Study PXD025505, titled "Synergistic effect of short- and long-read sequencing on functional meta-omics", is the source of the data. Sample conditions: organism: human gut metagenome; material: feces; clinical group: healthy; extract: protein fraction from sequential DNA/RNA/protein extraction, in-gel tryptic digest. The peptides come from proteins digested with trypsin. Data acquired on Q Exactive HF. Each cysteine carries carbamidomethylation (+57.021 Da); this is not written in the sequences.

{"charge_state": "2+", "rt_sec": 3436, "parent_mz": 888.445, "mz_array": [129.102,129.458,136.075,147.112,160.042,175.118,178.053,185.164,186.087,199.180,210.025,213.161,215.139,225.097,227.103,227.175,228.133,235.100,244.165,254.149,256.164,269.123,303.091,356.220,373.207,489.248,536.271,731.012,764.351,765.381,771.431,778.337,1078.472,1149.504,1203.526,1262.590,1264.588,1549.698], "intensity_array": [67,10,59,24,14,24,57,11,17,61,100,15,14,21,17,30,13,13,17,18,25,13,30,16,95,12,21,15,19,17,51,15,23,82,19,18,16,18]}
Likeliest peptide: LLESAIANAENNYPEK (confidence 99%)
Mods: none | Elemental formula: C77H122N20O28 | Intensity explained: 53% | Backbone bonds with an ion: 9 of 15 | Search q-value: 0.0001 | Residues whose order the peaks leave open: S4-A5, N8-E10, P14-E15
Annotation: 129.102 (y1-H2O), 136.075 (Imm-Y), 147.112 (y1), 186.087 (int(AN)), 199.180 (a2), 227.103 (int(PE)), 227.175 (b2), 256.164 (int(AIA)), 356.220 (b3), 373.207 (y3), 536.271 (y4), 764.351 (y6), 1078.472 (y9), 1149.504 (y10), 1262.590 (y11), 1549.698 (y14)